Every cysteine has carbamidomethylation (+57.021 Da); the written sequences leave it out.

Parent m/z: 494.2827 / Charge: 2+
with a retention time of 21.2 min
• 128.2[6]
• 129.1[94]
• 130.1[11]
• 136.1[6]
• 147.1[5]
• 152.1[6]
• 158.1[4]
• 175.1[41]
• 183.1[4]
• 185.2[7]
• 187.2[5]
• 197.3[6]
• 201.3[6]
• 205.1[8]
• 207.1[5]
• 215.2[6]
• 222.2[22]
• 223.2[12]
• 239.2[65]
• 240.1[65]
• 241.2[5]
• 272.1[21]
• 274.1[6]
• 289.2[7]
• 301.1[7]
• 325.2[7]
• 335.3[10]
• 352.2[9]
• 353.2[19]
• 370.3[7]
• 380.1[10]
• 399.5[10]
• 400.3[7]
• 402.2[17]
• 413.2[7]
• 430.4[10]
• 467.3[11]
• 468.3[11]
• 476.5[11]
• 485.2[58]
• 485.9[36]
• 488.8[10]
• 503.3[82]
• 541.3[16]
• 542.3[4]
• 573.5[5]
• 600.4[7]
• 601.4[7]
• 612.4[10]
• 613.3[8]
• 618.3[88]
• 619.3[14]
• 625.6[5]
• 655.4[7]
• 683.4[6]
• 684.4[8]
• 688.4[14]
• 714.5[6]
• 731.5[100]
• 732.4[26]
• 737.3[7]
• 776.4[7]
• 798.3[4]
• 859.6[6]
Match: QKIDTLNR
Est. probability: 99%
Monoisotopic mass: 986.5509 Da
Explained intensity: 48%
Bonds covered: 7 of 7
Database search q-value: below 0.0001
Neutral mass: 986.551 Da
Interpreted peaks:
731.5  y6
618.3  y5
503.3  y4
239.2  b2-H2O
175.1  y1
732.4  y6 iso1
272.1  y2-NH3
353.2  b3-NH3
402.2  y3
619.3  y5 iso1
467.3  b4-H2O
430.4  y7(2+)
352.2  b3-H2O
600.4  y5-H2O
370.3  b3
289.2  y2
859.6  y7
714.5  y6-NH3
158.1  y1-NH3

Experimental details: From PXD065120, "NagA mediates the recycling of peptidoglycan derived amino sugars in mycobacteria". Taxonomy: Mycolicibacterium smegmatis. Recorded for this sample: material: whole cells; medium: Middlebrook 7H9; time: mid-exponential phase (OD600 0.8); genotype: wild type. Cleaved with trypsin. Mass spectrometer: Orbitrap Fusion. Expect fragment mass errors of up to 0.5 m/z.